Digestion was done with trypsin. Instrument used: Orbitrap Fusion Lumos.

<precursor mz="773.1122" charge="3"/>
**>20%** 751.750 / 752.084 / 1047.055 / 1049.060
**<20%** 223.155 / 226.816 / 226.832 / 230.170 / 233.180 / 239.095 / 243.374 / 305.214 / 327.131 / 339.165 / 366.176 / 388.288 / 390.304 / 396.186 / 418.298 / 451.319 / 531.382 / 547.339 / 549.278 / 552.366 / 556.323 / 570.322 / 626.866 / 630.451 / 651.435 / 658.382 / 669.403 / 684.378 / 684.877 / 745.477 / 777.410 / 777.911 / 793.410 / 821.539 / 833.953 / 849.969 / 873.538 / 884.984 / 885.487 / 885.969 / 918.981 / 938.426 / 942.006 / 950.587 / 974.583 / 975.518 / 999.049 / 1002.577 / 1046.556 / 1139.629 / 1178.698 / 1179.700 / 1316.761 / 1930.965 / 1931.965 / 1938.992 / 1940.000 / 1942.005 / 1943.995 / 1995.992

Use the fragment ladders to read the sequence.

Charge 3+ and m/z 773.1122 put the neutral mass of the precursor at 2316.315 Da.

y series (read from the C-terminus; start 19.018, water plus a proton):
y1 451.319: +432.301 = K(+304.21)
y2 552.366: +101.047 = T
y3 651.435: +99.069 = V
y5 821.539: +170.104 = tentatively A + V, or G + L/I, order unknown
y6 950.587: +129.048 = E
y8 1178.698: +228.111 = tentatively D + L/I, or E + V, or M + P, order unknown
Beyond the last y ion, up to the whole peptide (MH+): 1138.62 = a gap that this step does not resolve

In the b series, reading runs from the N-terminus and begins at a proton (1.007):
b1 418.298: +417.291 = L/I with the terminal +304.21
b2 531.382: +113.084 = L/I
b3 630.451: +99.069 = V
b4 745.477: +115.026 = D
b5 873.538: +128.061 = Q
b6 1002.577: +129.039 = E
b7 1139.629: +137.052 = H

Reading, N- to C-terminus: (tmtpro)-LLVDQEH[228.111 Da]E[170.104 Da]VTK(tmtpro) (unresolved stretches are given as masses). Read L as L or I.

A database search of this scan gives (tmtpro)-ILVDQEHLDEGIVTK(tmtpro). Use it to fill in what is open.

228.111 = LD (calculated 228.111)
170.104 = GI (calculated 170.106)
Calculated mass 2316.319 Da; observed 2316.315 Da.

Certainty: 0.99
Peak assignments:
  451.319 y1
  552.366 y2
  651.435 y3
  821.539 y5
  950.587 y6
  1178.698 y8
  658.382 y9 2+
  418.298 b1
  531.382 b2
  630.451 b3
  745.477 b4
  873.538 b5
  1002.577 b6
  1139.629 b7
  570.322 b7 2+
  626.866 b8 2+
  684.378 b9 2+
  777.410 b11 2+
  833.953 b12 2+
  942.006 y14-NH3 2+
  390.304 a1
  974.583 a6
  366.176 internal HLD
  305.214 tag ion
  684.877 b9 2+ 13C
  777.911 b11 2+ 13C
  1179.700 y8 13C